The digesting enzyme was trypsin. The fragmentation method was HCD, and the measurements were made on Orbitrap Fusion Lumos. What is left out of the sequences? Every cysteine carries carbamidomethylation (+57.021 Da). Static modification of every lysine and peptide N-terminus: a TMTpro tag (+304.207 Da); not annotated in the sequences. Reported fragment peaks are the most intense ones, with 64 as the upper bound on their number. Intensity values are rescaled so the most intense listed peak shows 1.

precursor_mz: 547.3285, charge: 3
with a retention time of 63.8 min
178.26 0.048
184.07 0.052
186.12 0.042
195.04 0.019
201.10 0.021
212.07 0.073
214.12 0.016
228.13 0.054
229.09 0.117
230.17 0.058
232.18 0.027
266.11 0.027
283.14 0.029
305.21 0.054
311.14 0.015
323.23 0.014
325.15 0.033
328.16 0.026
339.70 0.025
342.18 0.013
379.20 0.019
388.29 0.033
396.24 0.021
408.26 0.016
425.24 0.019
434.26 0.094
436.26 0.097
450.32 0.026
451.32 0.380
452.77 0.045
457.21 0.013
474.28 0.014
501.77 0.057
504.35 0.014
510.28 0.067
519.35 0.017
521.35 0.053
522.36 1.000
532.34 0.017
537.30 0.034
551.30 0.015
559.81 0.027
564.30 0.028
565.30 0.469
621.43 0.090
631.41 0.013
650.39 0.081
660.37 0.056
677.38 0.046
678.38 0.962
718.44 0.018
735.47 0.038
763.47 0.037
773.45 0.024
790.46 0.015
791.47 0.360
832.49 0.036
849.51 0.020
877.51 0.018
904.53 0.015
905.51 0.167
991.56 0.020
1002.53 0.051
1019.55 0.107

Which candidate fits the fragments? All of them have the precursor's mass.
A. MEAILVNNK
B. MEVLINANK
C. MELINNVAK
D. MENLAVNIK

The answer is C.

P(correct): 99%
What each peak is: 522.36: y2, 678.38: b3, 565.30: b2, 451.32: y1, 791.47: b4, 905.51: b5, 229.09: NN internal, 1019.55: b6, 436.26: b1, 621.43: y3, 650.39: a3, 660.37: b3-H2O, 305.21: intact tag, 228.13: IN internal, 1002.53: b6-NH3, 186.12: NV-CO internal, 735.47: y4, 763.47: a4, 832.49: y5-NH3, 537.30: a2, 328.16: NNV internal, 773.45: b4-H2O, 201.10: NN-CO internal, 991.56: a6, 849.51: y5, 718.44: y4-NH3, 877.51: a5, 408.26: a1, 214.12: NV internal, 504.35: y2-H2O, 342.18: INN internal